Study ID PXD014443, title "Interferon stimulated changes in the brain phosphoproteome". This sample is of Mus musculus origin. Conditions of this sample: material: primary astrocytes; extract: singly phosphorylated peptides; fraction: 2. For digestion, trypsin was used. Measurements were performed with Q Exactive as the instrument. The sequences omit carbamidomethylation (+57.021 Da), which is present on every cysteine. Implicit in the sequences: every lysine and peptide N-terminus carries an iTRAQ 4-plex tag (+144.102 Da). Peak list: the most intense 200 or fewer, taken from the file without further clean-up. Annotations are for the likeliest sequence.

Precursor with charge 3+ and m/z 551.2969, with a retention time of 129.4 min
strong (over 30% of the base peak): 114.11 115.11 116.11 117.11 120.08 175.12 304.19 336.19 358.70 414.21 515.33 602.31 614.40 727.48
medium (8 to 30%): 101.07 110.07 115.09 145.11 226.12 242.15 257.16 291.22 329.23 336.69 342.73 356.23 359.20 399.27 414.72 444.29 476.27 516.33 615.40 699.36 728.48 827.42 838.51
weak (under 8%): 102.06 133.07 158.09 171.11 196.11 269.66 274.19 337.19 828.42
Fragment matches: {"101.07": "imm Q", "114.11": "reporter ion", "115.11": "reporter ion", "116.11": "reporter ion", "117.11": "reporter ion", "145.11": "whole tag", "158.09": "y1-NH3", "171.11": "internal VA", "175.12": "y1", "226.12": "internal PQ", "242.15": "internal QL", "257.16": "y2-NH3", "274.19": "y2", "329.23": "b2", "356.23": "y3-NH3", "444.29": "y4", "476.27": "b3", "515.33": "y5", "516.33": "y5 M+1", "602.31": "b5-H3PO4", "614.40": "y6", "615.40": "y6 M+1", "699.36": "b6-H3PO4", "727.48": "y7", "728.48": "y7 M+1", "827.42": "b7-H3PO4", "828.42": "b7-H3PO4 M+1", "838.51": "y8-NH3"}
Sequences that fit:
1) ALM(+15.99)GS(+79.97)PQLVAAVVR, 99%
Formula: C66[13C]3H123N19[15N]O22PS; Error: +2.3 ppm; From protein: Junction plakoglobin (Jup, Q02257); Protein positions: 178-191; Protein's organism: Mus musculus; Observed mass: 1650.869 Da; Residues whose order the peaks leave open: A1-L2, G4-Q7, A11-V12